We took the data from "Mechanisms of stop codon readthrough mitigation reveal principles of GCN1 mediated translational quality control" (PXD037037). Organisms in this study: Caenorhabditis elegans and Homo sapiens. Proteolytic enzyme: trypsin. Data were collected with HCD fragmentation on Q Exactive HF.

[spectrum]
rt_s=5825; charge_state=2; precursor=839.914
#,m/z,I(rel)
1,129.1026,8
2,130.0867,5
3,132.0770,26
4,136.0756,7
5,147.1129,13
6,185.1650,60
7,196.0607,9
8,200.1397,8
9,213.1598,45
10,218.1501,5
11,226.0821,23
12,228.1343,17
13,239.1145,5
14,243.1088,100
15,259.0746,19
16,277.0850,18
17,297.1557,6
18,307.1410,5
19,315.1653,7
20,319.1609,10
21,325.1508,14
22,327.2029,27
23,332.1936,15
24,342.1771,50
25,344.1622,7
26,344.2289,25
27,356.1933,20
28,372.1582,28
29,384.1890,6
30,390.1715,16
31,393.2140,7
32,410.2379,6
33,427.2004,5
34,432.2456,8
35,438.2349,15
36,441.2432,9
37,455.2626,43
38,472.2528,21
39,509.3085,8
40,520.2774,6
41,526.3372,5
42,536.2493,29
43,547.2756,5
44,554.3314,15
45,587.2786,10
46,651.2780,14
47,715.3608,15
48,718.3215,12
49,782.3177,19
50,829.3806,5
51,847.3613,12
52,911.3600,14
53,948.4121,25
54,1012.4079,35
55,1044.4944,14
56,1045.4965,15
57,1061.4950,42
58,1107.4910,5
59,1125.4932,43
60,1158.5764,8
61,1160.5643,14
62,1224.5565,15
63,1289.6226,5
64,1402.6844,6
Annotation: 147.1129 y1, 218.1501 y2, 332.1936 y3, 536.2493 y5, 651.2780 y6, 782.3177 y7, 911.3600 y8, 1012.4079 y9, 1125.4932 y10, 1224.5565 y11, 213.1598 b2, 327.2029 b3, 455.2626 b4, 554.3314 b5, 129.1026 y1-18, 130.0867 y1-17, 200.1397 y2-18, 315.1653 y3-17, 472.2528 y5-64, 587.2786 y6-64, 718.3215 y7-64, 847.3613 y8-64, 948.4121 y9-64, 1061.4950 y10-64, 1107.4910 y10-18, 1160.5643 y11-64, 438.2349 b4-17, 185.1650 a2, 526.3372 a5, 342.1771 internal-NQV, 356.1933 internal-INQ
Candidates:
* VINQVLTEMDGM(ox)NAK, probability 99%
Formula: C69H119N19O25S2
Monoisotopic mass: 1677.8066 Da
Explained intensity: 59%
Bond coverage: 12 of 14
Measured neutral mass: 1677.813 Da
Order not fixed by the main ion series: V1-I2, G11-M12